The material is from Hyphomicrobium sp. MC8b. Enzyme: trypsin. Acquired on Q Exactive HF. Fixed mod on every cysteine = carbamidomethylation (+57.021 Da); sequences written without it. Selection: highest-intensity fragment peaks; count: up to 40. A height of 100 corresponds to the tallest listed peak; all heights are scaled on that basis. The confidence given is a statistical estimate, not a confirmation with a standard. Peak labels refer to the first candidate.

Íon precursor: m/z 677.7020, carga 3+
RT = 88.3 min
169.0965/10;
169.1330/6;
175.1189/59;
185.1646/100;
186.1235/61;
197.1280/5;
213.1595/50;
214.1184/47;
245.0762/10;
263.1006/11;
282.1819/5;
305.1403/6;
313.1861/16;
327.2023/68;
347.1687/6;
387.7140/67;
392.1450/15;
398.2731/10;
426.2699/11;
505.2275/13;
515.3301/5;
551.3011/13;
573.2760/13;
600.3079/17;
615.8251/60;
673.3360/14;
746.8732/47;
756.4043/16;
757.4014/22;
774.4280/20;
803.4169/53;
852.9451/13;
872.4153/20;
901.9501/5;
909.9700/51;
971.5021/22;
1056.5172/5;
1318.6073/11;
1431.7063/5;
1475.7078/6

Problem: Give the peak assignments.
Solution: 175.1189 y1, 347.1687 y3, 774.4280 y7, 387.7140 y7++, 551.3011 y10++, 615.8251 y11++, 673.3360 y12++, 746.8732 y13++, 803.4169 y14++, 852.9451 y15++, 909.9700 y16++, 213.1595 b2, 327.2023 b3, 426.2699 b4, 573.2760 y5-NH3, 756.4043 y7-H2O, 757.4014 y7-NH3, 872.4153 y8-NH3, 1475.7078 y13-NH3, 185.1646 a2, 398.2731 a4, 186.1235 int(VN-CO), 214.1184 int(VN), 245.0762 int(DE), 263.1006 int(FD), 313.1861 int(VNV), 392.1450 int(FDE), 505.2275 int(IFDE)

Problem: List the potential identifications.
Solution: IVNVIFDEIVDALSRGDR [99%]

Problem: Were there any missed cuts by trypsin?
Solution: The count is 1, after R15.

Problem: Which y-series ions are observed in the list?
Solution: y1, y3, y7, y10, y11, y12, y13, y14, y15 and y16.